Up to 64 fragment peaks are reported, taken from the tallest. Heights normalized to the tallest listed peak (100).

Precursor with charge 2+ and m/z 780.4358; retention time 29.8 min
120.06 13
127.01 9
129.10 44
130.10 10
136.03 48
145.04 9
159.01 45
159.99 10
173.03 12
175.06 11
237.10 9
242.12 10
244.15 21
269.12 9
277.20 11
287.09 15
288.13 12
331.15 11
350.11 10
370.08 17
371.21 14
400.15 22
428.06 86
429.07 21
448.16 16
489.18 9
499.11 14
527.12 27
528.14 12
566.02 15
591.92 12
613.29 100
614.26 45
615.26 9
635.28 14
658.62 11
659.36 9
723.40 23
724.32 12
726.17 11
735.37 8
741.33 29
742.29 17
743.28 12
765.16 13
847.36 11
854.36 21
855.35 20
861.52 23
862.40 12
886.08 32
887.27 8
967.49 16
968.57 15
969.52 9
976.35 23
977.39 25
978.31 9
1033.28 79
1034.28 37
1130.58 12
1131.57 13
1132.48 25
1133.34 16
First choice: KIQEQDIINFRR
Estimated probability: 0.98
Modified residues: none; Cleavages seen: 6 of 11; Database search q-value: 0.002; Protein: E3 ubiquitin-protein ligase Topors (TOPORS, Q9NS56); Position in protein: 249-260; Species: Homo sapiens; Precursor neutral mass: 1558.857 Da
Peak identities: 175.06: y_1; 331.15: y_2; 242.12: b_2; 370.08: b_3; 499.11: b_4; 428.06: b_7²⁺; 120.06: imm. F

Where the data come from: Organisms in this study: Drosophila melanogaster and Homo sapiens. Recorded for this sample: strain: S2. Digest: trypsin. Spectrometer: Orbitrap Fusion. MS2 resolution: low (0.5 m/z tolerance).